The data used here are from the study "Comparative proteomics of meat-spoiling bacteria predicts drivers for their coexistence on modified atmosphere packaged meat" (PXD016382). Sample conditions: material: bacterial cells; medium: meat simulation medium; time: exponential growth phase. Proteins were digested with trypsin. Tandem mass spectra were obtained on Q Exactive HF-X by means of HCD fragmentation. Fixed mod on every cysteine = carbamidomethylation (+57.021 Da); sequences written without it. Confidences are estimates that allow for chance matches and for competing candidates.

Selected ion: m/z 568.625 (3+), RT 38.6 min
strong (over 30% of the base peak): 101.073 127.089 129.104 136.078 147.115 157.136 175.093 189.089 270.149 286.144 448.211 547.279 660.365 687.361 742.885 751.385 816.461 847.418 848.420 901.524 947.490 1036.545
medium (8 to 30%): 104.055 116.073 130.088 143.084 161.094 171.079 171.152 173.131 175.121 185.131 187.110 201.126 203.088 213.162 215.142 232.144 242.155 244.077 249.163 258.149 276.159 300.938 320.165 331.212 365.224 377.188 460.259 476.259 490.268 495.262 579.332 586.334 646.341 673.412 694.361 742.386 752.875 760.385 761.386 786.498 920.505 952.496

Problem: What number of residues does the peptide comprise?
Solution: 15 amino acid residues.

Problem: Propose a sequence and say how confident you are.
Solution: AMQSDGNVDLEQLRK (0.99)

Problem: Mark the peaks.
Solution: 101.073 [imm(Q)], 104.055 [imm(M)], 129.104 [y1-H2O], 130.088 [y1-NH3], 147.115 [y1], 175.093 [a2], 203.088 [b2], 586.334 [y10^2+], 673.412 [y5], 687.361 [y12^2+], 742.386 [y13-H2O^2+], 742.885 [y13-NH3^2+], 751.385 [y13^2+], 786.498 [y6], 901.524 [y7]
Probable second peptide in the scan: STVSNWEVGR, 2+, precursor 567.79. Ions: 175.121 [y1], 189.089 [b2], 232.144 [y2], 331.212 [y3], 460.259 [y4], 646.341 [y5], 760.385 [y6], 847.418 [y7]